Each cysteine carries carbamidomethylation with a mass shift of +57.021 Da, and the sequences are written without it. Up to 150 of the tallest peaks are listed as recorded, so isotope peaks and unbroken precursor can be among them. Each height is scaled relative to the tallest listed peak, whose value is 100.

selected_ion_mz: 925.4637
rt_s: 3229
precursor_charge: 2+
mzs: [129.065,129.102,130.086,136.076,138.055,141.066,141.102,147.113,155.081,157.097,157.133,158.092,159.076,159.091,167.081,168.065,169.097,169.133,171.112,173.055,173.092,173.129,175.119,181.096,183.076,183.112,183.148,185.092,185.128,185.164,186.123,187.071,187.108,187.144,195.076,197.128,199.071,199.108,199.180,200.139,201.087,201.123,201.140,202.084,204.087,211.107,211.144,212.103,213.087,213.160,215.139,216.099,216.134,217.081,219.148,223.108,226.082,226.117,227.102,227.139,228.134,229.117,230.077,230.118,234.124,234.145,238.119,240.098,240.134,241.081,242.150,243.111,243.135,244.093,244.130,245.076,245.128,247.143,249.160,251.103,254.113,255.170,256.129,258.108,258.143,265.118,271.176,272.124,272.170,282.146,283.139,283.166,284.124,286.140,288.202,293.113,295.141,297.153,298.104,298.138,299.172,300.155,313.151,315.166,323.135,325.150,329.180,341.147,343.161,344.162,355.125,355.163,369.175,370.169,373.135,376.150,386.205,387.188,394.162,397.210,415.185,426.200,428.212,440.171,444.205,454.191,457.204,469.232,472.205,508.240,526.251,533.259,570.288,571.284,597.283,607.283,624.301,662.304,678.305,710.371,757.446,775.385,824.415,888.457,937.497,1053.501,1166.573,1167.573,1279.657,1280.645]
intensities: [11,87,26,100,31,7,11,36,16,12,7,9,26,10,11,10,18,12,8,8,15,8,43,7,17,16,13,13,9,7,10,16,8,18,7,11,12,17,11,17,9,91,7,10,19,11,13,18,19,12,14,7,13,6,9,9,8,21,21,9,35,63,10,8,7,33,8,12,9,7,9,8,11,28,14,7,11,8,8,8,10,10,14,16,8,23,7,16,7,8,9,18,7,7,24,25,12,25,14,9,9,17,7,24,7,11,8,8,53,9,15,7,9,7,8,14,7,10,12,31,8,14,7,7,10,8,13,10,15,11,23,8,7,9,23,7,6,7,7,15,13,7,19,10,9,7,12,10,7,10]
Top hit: VEADGVINDINLAEYSK (almost certain)
Modified residues: none
Elemental formula: C80H128N20O30
Theoretical neutral mass: 1848.9105 Da
Error: +1.3 ppm
Bonds covered: 14 of 16
Observed mass: 1848.913 Da
Order taken from the database: V1-E2, N8-D9
Interpreted peaks: 129.10 y1-H2O | 130.09 y1-NH3 | 136.08 imm(Y) | 147.11 y1 | 201.12 a2 | 211.11 b2-H2O | 216.13 y2-H2O | 229.12 b2 | 230.12 b2 M+1 | 234.15 y2 | 244.09 int ADG | 272.12 int DGV | 282.15 b3-H2O | 299.17 int NLA | 300.16 b3 | 343.16 int IND | 344.16 int IND M+1 | 373.14 int EADG | 387.19 a4 | 397.21 y3 | 415.19 b4 | 428.21 int NLAE | 444.21 a5 | 454.19 b5-H2O | 457.20 int NDIN | 472.21 b5 | 508.24 y4-H2O | 526.25 y4 | 597.28 y5 | 710.37 y6 | 824.42 y7 | 937.50 y8 | 1166.57 y10 | 1167.57 y10 M+1 | 1279.66 y11

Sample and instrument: The proteins were cleaved with trypsin. The technique used to fragment the peptides was HCD.